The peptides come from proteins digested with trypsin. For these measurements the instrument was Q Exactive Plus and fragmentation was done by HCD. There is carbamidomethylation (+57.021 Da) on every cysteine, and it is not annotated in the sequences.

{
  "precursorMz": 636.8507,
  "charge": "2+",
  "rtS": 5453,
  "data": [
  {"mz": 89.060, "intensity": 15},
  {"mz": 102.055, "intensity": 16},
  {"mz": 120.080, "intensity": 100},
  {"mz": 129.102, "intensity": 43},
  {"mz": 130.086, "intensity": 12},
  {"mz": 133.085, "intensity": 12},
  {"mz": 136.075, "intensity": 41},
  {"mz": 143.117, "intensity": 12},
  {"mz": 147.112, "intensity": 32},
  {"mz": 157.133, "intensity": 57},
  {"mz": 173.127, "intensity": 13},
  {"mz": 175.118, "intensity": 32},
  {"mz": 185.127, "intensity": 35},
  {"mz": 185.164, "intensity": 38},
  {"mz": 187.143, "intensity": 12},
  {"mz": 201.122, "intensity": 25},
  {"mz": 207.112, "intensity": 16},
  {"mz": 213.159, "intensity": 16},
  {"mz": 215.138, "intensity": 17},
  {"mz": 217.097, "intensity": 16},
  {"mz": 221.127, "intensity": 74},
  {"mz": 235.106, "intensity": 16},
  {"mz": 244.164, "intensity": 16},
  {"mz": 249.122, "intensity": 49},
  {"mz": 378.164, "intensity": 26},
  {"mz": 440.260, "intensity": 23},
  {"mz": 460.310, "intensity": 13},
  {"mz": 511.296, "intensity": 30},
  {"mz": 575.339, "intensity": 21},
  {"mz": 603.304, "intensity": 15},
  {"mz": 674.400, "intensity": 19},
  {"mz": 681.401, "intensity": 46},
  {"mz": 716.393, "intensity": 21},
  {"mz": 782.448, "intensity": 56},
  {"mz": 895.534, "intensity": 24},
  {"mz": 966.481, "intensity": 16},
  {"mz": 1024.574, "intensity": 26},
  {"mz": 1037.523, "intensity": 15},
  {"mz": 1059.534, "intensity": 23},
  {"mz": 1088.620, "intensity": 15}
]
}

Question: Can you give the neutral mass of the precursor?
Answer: The value is 1271.687 Da, the product of (m/z − 1.00728) and 2.

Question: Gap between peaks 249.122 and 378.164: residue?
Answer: The separation is 129.042, consistent with glutamate (E) at residue mass 129.043.

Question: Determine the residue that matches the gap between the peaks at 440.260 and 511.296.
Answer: The residue matching the gap of 71.036 is alanine (A), residue mass 71.037.

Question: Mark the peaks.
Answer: 175.12 -> y1, 440.26 -> y4, 511.30 -> y5, 681.40 -> y7, 782.45 -> y8, 895.53 -> y9, 1024.57 -> y10, 249.12 -> b2, 378.16 -> b3, 221.13 -> a2, 157.13 -> internal IA-28, 185.13 -> internal IA, 187.14 -> internal LT-28, 215.14 -> internal LT, 102.06 -> immonium E, 120.08 -> immonium F

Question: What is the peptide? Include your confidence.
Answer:
#1 TFELTGIAPAPR | near certain, 99%

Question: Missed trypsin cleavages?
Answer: There are none.

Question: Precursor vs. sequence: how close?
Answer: The expected m/z is 636.8510, making the error -0.4 ppm.